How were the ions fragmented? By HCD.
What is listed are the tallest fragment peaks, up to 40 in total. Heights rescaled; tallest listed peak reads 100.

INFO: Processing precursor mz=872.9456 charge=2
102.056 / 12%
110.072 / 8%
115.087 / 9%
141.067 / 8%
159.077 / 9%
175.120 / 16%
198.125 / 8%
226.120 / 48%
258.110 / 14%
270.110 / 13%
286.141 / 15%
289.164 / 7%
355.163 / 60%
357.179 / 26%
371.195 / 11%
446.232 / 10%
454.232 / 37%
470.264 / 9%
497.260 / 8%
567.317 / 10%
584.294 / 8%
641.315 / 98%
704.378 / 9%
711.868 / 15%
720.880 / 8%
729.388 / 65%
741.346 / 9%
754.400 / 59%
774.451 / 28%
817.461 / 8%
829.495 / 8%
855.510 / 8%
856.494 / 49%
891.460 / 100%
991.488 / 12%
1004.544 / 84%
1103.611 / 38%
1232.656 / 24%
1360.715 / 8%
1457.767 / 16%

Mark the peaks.
175.120 y1, 289.164 y2, 497.260 y4, 584.294 y5, 641.315 y6, 754.400 y7, 891.460 y8, 446.232 y8++, 1004.544 y9, 1103.611 y10, 1232.656 y11, 1360.715 y12, 1457.767 y13, 729.388 y13++, 159.077 b2, 741.346 b7, 991.488 b9, 720.880 y13-NH3++, 141.067 b2-H2O, 270.110 b3-H2O, 198.125 int. PQ-CO, 226.120 int. PQ, 258.110 int. QE, 355.163 int. EPQ, 357.179 int. QEV, 454.232 int. PQEV, 470.264 int. QEVL, 567.317 int. PQEVL, 704.378 int. PQEVLH, 102.056 imm E, 110.072 imm H

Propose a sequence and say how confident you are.
ASEPQEVLHIGSAHNR, 0.99

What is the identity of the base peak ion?
The peak at m/z 891.460 belongs to y8, i.e. the last 8 residues (HIGSAHNR), charge 1+.

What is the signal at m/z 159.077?
At m/z 159.077: b2, corresponding to the first 2 residues (AS), charge 1+.